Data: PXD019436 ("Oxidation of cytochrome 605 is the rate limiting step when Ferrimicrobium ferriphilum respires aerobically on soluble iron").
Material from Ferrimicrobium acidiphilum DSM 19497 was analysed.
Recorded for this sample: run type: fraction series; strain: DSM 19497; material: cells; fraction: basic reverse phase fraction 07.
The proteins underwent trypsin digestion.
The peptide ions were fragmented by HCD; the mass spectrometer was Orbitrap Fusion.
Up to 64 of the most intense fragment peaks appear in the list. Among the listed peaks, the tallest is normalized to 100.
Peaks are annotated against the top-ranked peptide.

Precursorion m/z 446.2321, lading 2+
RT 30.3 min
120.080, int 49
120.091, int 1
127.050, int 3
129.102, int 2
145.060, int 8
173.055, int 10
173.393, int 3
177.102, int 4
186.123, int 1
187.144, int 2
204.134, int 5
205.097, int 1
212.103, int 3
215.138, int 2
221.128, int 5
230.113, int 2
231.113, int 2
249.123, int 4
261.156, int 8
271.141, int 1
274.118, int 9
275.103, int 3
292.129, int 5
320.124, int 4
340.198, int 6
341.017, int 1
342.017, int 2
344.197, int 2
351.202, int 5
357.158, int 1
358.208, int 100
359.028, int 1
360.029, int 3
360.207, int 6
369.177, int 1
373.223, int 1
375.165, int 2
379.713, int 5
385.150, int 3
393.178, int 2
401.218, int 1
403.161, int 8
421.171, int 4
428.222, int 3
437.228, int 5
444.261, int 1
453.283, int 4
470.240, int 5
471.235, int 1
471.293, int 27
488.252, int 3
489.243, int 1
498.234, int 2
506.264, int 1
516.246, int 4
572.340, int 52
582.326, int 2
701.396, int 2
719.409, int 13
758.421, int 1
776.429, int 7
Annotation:
- 204.134: y2+
- 261.156: y3+
- 358.208: y4+
- 471.293: y5+
- 572.340: y6+
- 719.409: y7+
- 360.207: y7++
- 776.429: y8+
- 173.055: b2+
- 320.124: b3+
- 421.171: b4+
- 129.102: y1-H2O+
- 186.123: y2-H2O+
- 340.198: y4-H2O+
- 701.396: y7-H2O+
- 351.202: y7-H2O++
- 758.421: y8-H2O+
- 379.713: y8-H2O++
- 403.161: b4-H2O+
- 516.246: b5-H2O+
- 145.060: a2+
- 292.129: a3+
- 393.178: a4+
- 437.228: precursor-H2O++
- 177.102: internal-GF-CO
- 187.144: internal-TL-CO
- 205.097: internal-GF
- 212.103: internal-PGG
- 215.138: internal-TL
- 221.128: internal-FT-CO
- 231.113: internal-FT-H2O
- 249.123: internal-FT
- 120.080: F immonium
Top hit: N[Deamidated]GFTLPGGK
Posterior probability: 99%
Lower-ranked matches: none
Chemical formula: C40H62N10O13 | Theoretical neutral mass: 890.4498 Da | Error: -0.2 ppm | Share of listed intensity explained: 85% | Backbone bonds with an ion: 7 of 8 | Neutral mass: 890.450 Da